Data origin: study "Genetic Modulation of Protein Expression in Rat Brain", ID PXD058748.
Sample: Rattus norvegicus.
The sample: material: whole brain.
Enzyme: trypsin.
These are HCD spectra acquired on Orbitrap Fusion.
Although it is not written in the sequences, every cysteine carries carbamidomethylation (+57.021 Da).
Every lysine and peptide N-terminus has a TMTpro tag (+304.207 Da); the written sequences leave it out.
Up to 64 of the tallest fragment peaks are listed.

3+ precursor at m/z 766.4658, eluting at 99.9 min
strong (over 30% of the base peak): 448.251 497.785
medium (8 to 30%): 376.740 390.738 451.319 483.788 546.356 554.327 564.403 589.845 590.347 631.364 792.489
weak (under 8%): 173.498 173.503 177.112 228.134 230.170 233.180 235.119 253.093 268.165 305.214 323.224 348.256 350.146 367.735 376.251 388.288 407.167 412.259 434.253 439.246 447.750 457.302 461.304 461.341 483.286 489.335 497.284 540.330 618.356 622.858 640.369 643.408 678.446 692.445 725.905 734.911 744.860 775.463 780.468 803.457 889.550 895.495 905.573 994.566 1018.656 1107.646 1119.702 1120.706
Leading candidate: AIGPHDVLATLLNNLK (99%)
Modifications: only the fixed ones; Calculated mass: 2296.3764 Da; Precursor error: -0.4 ppm; Share of listed intensity explained: 81%; Cleavages seen: 15 of 15; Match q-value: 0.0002; Protein: Splicing factor 3B subunit 1 (Sf3b1, G3V7T6); Protein positions: 1087-1102; Order not fixed by the main ion series: none
Explained peaks: 451.319 = y1+; 564.403 = y2+; 678.446 = y3+; 792.489 = y4+; 905.573 = y5+; 1018.656 = y6+; 1119.702 = y7+; 376.251 = b1+; 489.335 = b2+; 546.356 = b3+; 643.408 = b4+; 780.468 = b5+; 390.738 = b5++; 895.495 = b6+; 448.251 = b6++; 994.566 = b7+; 497.785 = b7++; 1107.646 = b8+; 554.327 = b8++; 589.845 = b9++; 640.369 = b10++; 775.463 = y4-NH3+; 439.246 = b6-H2O++; 631.364 = b10-H2O++; 348.256 = a1+; 461.341 = a2+; 228.134 = internal LN; 235.119 = internal PH; 253.093 = internal HD; 268.165 = internal IGP; 350.146 = internal PHD; 407.167 = internal GPHD; 305.214 = intact tag; 590.347 = b9++ iso1; 1120.706 = y7+ iso1